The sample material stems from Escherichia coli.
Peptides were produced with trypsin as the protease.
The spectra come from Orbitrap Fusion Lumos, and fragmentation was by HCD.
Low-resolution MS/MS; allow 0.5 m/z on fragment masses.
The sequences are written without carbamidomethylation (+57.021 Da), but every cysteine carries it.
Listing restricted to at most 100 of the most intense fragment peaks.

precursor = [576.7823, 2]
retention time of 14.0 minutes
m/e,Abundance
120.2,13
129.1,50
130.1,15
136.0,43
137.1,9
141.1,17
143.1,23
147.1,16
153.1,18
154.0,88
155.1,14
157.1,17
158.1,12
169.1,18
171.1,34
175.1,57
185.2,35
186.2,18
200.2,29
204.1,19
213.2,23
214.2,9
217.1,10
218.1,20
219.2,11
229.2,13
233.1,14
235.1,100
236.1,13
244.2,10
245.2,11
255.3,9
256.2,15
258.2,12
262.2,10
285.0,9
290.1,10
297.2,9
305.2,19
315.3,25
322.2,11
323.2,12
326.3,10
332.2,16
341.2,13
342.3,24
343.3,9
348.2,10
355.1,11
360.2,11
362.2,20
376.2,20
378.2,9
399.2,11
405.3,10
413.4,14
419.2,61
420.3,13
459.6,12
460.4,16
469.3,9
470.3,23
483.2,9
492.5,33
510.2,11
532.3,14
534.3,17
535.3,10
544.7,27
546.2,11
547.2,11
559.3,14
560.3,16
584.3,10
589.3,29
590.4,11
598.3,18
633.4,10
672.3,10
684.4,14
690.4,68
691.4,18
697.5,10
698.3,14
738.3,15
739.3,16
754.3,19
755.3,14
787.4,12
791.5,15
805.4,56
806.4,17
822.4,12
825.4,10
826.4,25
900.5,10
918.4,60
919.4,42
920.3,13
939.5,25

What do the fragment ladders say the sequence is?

The precursor at m/z 576.7823 with charge 2+ has a neutral mass of 1151.550 Da.

Here is the y series, read from the C-terminus and starting from water plus a proton (19.018):
y1 147.1: +128.1 = K/Q
y2 204.1: +57.0 = G
y3 305.2: +101.1 = T
y4 362.2: +57.0 = G
y5 419.2: +57.0 = G
y6 532.3: +113.1 = L/I
y7 589.3: +57.0 = G
y8 690.4: +101.1 = T
y9 805.4: +115.0 = D
y10 918.4: +113.0 = L/I
Intact peptide (MH+) less the final y ion: 234.2 = a gap consistent with A + Y, or F + S, or H + P, or M(+15.99) + S

b ions in order from the N-terminus, measured from a proton (1.007):
b2 235.1: +234.1 = a gap consistent with A + Y, or F + S, or H + P, or M(+15.99) + S
b3 348.2: +113.1 = L/I

Result: <234.1>LDTGLGGTG(K/Q), incomplete where a mass is shown. Mass does not tell L from I, so L stands for either.

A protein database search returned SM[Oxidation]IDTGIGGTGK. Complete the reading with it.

SM[Oxidation] accounts for the 234.1 gap (calc. 234.067).
The peptide's calculated mass is 1151.549 Da.

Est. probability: 99%
Fragment matches: 235.1 is b2 | 690.4 is y8 | 419.2 is y5 | 918.4 is y10 | 805.4 is y9 | 129.1 is y1-H2O | 919.4 is y10+i | 589.3 is y7 | 362.2 is y4 | 305.2 is y3 | 204.1 is y2 | 691.4 is y8+i | 806.4 is y9+i | 147.1 is y1 | 532.3 is y6 | 420.3 is y5+i | 787.4 is y9-H2O | 546.2 is b5-H2O | 590.4 is y7+i | 672.3 is y8-H2O | 900.5 is y10-H2O | 217.1 is b2-H2O | 348.2 is b3